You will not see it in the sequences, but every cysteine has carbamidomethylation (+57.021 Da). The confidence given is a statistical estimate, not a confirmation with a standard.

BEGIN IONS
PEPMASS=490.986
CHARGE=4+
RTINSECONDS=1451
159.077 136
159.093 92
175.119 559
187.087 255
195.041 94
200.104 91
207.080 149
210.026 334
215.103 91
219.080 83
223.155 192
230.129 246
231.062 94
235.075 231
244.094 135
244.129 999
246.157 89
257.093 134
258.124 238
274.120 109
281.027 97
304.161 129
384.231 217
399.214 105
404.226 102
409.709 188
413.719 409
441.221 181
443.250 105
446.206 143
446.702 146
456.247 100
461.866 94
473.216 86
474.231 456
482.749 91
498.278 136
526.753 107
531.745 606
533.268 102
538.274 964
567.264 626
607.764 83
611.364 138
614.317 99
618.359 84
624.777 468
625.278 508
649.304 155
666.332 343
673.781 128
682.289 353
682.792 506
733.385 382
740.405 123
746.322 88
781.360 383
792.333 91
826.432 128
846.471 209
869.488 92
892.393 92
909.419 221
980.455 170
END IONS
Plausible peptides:
#1 VKELGADDADEERETQR - 99%
Modified residues: none
Elemental formula: C78H129N25O34
Calculated monoisotopic mass: 1959.9134 Da
Intensity explained: 35%
Backbone bonds with an ion: 10 of 16
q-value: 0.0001
Source protein: Phosphoinositide phospholipase C (plc, I6PEB9)
Location: 217-233
Organism: Chlamydomonas reinhardtii
Measured neutral mass: 1959.915 Da
Residues the ladder does not order: V1-L4, G5-A6, E12-R13, T15-Q16
Peak annotations:
- 175.119: y1
- 404.226: y3
- 533.268: y4
- 409.709: y6++
- 474.231: y7++
- 531.745: y8++
- 567.264: y9++
- 624.777: y10++
- 682.289: y11++
- 746.322: y13++
- 673.781: y11-NH3++
- 441.221: b9-H2O++
- 244.094: int. GAD
- 625.278: y10++ isotope
- 682.792: y11++ isotope

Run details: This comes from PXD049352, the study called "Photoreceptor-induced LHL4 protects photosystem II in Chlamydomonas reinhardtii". The sample was taken from Chlamydomonas reinhardtii. The protease here was trypsin. Instrument for these spectra: Orbitrap Exploris 480.